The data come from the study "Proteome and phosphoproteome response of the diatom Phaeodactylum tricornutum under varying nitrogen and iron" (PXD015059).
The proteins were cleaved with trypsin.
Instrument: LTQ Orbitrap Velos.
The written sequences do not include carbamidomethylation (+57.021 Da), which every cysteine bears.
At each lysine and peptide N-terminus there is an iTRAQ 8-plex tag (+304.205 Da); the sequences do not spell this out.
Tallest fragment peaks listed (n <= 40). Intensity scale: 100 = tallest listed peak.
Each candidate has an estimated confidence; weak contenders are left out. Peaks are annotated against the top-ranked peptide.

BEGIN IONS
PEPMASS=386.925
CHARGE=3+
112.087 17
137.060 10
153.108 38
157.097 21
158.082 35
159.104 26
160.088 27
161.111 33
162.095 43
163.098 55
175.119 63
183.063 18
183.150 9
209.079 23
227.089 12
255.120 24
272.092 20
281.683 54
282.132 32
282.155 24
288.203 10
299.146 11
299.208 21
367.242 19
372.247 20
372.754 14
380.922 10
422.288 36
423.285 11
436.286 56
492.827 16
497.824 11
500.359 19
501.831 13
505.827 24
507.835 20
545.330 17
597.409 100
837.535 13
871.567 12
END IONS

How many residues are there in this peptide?
Number of residues: 7.

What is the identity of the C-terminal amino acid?
That is arginine (R).

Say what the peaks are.
m/z 175.119: y1
m/z 288.203: y2
m/z 500.359: y4
m/z 597.409: y5
m/z 299.208: y5^2+
m/z 281.683: b2^2+
m/z 871.567: b5
m/z 436.286: b5^2+
m/z 492.827: b6^2+
m/z 545.330: b2-NH3
m/z 380.922: parent-H2O^3+
m/z 112.087: immonium R-NH3

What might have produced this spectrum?
TRPLVIR, probable

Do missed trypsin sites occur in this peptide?
No missed cleavages.

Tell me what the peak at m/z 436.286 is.
The ion at m/z 436.286 is b5^2+, corresponding to the first 5 residues (TRPLV), charge 2+.

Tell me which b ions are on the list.
b2, b5 and b6.